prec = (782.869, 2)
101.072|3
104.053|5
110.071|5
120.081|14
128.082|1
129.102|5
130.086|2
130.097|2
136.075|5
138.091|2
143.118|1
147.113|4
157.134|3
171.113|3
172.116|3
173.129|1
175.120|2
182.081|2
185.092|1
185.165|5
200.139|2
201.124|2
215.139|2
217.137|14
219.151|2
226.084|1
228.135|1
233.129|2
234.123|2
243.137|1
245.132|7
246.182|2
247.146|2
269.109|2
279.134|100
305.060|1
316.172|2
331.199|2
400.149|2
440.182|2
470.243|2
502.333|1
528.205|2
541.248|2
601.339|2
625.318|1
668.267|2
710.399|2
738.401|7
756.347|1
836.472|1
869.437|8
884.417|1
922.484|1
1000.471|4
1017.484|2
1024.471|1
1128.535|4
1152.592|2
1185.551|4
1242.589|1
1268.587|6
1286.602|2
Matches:
  MLATAIHMMQGTPY 99%
Modifications: none
Formula: C68H109N17O19S3
Intensity explained: 67%
Backbone bonds with an ion: 10 of 13
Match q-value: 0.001
Protein's organism: Bacillus subtilis
Precursor neutral mass: 1563.723 Da
Termini: one end was not made by the enzyme
Assignments: y2 = 279.134; a2 = 217.137; b8 = 869.437; b7 = 738.401; b2 = 245.132; b12-18 = 1268.587; imm. H = 110.071; imm. M = 104.053; imm. Y = 136.075; b11 = 1185.551; b9 = 1000.471; b10 = 1128.535; imm. Q = 101.072; b5-18 = 470.243; int HM = 269.109; b6 = 601.339; b12 = 1286.602; int HMMQ = 528.205; int HMM = 400.149; b3 = 316.172; a7 = 710.399; y1 = 182.081

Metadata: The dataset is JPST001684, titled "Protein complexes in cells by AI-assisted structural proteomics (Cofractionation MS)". The sample analysed here came from Bacillus subtilis subsp. subtilis str. 168. Sample details: strain: 168. Proteins were subjected to digestion with trypsin. The mass spectrometer was Q Exactive.